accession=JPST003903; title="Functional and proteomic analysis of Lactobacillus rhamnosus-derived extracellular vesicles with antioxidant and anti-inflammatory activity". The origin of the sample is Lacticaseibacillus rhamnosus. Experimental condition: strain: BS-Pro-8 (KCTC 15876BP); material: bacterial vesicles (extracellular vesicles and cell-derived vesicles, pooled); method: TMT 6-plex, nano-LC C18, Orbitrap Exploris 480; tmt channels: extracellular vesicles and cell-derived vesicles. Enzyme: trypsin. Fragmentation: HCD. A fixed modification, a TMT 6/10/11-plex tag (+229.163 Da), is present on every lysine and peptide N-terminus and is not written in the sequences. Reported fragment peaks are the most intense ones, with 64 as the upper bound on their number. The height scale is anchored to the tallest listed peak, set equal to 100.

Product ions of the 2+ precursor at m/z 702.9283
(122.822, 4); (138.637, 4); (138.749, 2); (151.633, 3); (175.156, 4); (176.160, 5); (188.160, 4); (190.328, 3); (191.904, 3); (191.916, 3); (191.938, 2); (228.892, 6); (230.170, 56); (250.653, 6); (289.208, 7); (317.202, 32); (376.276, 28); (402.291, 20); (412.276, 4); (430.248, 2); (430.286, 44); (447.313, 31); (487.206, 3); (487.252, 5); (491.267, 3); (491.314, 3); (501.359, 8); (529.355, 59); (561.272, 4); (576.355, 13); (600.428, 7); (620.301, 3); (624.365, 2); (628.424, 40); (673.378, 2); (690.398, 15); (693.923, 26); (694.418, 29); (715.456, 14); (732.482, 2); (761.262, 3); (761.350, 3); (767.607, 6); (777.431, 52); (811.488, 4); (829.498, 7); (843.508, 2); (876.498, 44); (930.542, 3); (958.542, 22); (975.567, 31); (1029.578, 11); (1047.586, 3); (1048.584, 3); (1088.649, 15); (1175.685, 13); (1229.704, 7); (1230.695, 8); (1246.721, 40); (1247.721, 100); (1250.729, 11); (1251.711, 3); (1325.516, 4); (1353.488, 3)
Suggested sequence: SIVVSNEAK (very high)
PTMs: only the fixed ones; Mass error: +2.2 ppm; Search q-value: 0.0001; Measured neutral mass: 1403.842 Da; Residues the ladder does not order: none
Identified fragments:
(122.822, 4) ?; (138.637, 4) ?; (138.749, 2) ?; (151.633, 3) ?; (175.156, 4) ?; (176.160, 5) ?; (188.160, 4) ?; (190.328, 3) ?; (191.904, 3) ?; (191.916, 3) ?; (191.938, 2) ?; (228.892, 6) ?; (230.170, 56) whole tag; (250.653, 6) ?; (289.208, 7) a1+; (317.202, 32) b1+; (376.276, 28) y1+; (402.291, 20) a2+; (412.276, 4) b2-H2O+; (430.248, 2) ?; (430.286, 44) b2+; (447.313, 31) y2+; (487.206, 3) ?; (487.252, 5) ?; (491.267, 3) ?; (491.314, 3) ?; (501.359, 8) a3+; (529.355, 59) b3+; (561.272, 4) ?; (576.355, 13) y3+; (600.428, 7) a4+; (620.301, 3) ?; (624.365, 2) ?; (628.424, 40) b4+; (673.378, 2) y4-NH3+; (690.398, 15) y4+; (693.923, 26) precursor-H2O++; (694.418, 29) precursor-NH3++; (715.456, 14) b5+; (732.482, 2) ?; (761.262, 3) ?; (761.350, 3) ?; (767.607, 6) ?; (777.431, 52) y5+; (811.488, 4) b6-H2O+; (829.498, 7) b6+; (843.508, 2) ?; (876.498, 44) y6+; (930.542, 3) a7+; (958.542, 22) b7+; (975.567, 31) y7+; (1029.578, 11) b8+; (1047.586, 3) ?; (1048.584, 3) ?; (1088.649, 15) y8+; (1175.685, 13) ?; (1229.704, 7) ?; (1230.695, 8) ?; (1246.721, 40) ?; (1247.721, 100) ?; (1250.729, 11) ?; (1251.711, 3) ?; (1325.516, 4) ?; (1353.488, 3) ?